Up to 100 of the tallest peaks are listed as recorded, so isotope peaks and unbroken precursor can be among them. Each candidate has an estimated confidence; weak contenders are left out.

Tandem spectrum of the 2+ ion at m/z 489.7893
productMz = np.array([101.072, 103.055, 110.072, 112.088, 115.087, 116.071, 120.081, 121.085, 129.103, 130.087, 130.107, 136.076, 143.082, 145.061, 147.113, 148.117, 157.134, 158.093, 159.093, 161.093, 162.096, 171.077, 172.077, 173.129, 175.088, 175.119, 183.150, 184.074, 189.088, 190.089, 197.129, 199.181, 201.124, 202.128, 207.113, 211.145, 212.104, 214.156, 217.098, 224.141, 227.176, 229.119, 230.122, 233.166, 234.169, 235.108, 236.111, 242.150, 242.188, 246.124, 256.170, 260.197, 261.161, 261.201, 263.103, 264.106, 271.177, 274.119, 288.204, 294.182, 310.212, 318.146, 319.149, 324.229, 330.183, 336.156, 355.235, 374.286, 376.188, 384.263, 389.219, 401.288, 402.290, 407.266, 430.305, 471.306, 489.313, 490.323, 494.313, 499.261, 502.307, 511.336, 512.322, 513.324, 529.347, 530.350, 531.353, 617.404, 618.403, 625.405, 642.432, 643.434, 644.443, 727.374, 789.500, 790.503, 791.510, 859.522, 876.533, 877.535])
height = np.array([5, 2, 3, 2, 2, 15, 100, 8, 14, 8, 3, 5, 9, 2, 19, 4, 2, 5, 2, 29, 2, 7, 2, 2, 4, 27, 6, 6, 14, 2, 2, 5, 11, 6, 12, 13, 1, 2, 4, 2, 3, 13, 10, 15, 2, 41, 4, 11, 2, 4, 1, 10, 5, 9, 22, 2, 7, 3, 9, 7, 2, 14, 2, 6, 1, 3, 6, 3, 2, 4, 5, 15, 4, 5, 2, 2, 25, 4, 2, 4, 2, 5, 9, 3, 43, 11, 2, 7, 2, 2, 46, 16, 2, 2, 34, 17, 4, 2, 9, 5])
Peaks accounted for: 120.08 F immonium, 121.09 F immonium isotope, 129.10 y1-H2O+, 130.09 y1-NH3+, 130.11 y1-H2O+ isotope, 147.11 y1+, 148.12 y1+ isotope, 235.11 a2+, 236.11 a2+ isotope, 263.10 b2+, 264.11 b2+ isotope, 294.18 y2+, 310.21 int(VPI), 324.23 int(PII), 407.27 y3+, 617.40 y5+, 618.40 y5+ isotope
Match: DFVPIIFK, probability 0.99
Mods: none
Molecular formula: C50H75N9O11
Calculated mass: 977.5586 Da
Precursor mass error: +5.6 ppm
Matched intensity: 29%
Bond coverage: 5 of 7
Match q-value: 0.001
Species: Neurospora crassa
Stretches of unproven order: D1-F2, P4-I5

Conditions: Sample source (organism): Neurospora crassa. Recorded for this sample: strain: FGSC 2489; genotype: wild type; medium: Vogel's salts, pre-grown on 2% sucrose; treatment: D-xylose; dose: 2 mM; time: 2 minute. Digestion was done with trypsin. Run on Q Exactive.